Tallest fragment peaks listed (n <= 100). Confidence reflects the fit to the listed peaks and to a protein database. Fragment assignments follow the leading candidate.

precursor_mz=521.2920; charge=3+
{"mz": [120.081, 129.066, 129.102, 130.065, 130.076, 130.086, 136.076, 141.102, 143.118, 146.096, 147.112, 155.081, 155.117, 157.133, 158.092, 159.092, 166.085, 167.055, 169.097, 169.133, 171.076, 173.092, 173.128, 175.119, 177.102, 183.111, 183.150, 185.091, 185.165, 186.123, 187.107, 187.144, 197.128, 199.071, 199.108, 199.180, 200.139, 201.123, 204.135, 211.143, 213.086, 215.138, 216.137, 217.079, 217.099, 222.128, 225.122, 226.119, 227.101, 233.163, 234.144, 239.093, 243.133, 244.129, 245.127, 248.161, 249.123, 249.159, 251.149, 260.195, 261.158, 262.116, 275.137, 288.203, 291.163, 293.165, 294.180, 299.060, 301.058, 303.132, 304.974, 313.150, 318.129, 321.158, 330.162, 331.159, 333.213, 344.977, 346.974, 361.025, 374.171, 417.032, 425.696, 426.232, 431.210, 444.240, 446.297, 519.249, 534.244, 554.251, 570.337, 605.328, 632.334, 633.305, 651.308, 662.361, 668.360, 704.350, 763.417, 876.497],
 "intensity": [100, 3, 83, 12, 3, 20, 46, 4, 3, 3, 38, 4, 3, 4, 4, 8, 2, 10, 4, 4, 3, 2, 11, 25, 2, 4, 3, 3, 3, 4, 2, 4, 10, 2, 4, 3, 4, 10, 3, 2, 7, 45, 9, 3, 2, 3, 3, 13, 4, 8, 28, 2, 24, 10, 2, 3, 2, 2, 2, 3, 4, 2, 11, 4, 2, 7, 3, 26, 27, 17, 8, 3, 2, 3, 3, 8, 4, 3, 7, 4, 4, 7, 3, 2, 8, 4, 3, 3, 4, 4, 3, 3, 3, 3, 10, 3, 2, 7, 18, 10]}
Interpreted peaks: y1 +K at 147.11, y2 +S at 234.14, y3 +V at 333.21, y4 +L at 446.30, y7 +TSE at 763.42, y8 +I at 876.50, b2 +IE at 243.13, y1-H2O at 129.10, y1-NH3 at 130.09, b2-H2O at 225.12, b6-H2O at 668.36, a2 at 215.14, internal SDK-H2O at 313.15, internal TSE at 318.13, internal EIS at 330.16, internal SDK at 331.16, internal ITSE at 431.21
Proposed peptide: IEISDKITSELVSK (99%)
Chemical formula: C68H120N16O25; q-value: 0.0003; Observed mass: 1560.854 Da

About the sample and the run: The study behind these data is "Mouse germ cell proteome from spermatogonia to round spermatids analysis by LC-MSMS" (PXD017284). In terms of species, the sample is from Mus musculus. Sample conditions: material: male germ cells; fraction: fraction 3. The enzyme used for digestion was trypsin. The peptide ions were fragmented by HCD; the mass spectrometer was Q Exactive HF.